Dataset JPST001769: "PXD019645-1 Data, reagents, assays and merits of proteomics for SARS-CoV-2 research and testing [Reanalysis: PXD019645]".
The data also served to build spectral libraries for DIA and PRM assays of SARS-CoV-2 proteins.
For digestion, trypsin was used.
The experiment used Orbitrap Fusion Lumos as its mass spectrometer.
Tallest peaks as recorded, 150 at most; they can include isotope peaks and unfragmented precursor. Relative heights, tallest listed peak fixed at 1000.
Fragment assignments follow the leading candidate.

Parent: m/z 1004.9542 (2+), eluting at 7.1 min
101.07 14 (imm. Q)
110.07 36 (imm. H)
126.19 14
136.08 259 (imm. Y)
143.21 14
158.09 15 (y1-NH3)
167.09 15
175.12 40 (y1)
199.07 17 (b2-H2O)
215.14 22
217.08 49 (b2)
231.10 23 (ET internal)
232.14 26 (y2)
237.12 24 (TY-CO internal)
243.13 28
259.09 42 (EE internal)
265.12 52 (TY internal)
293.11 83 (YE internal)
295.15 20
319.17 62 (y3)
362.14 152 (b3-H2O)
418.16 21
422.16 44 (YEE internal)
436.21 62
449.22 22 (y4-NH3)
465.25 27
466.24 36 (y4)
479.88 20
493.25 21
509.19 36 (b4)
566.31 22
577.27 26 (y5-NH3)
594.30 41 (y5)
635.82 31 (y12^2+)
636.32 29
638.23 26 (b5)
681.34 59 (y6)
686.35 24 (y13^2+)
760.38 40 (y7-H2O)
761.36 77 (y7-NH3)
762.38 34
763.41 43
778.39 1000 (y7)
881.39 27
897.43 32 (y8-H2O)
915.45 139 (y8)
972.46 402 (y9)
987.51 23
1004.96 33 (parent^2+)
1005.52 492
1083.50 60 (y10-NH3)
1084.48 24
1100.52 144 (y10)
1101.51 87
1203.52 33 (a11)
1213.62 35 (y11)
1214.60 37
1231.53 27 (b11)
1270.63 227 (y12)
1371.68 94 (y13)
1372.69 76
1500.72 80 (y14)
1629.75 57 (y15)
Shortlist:
  DTYEETGLQGHPSQFSGR [0.99]
Molecular formula: C85H125N25O32
Theoretical neutral mass: 2007.8922 Da
Bond coverage: 16 of 17
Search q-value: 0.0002
Order taken from the database: D1-T2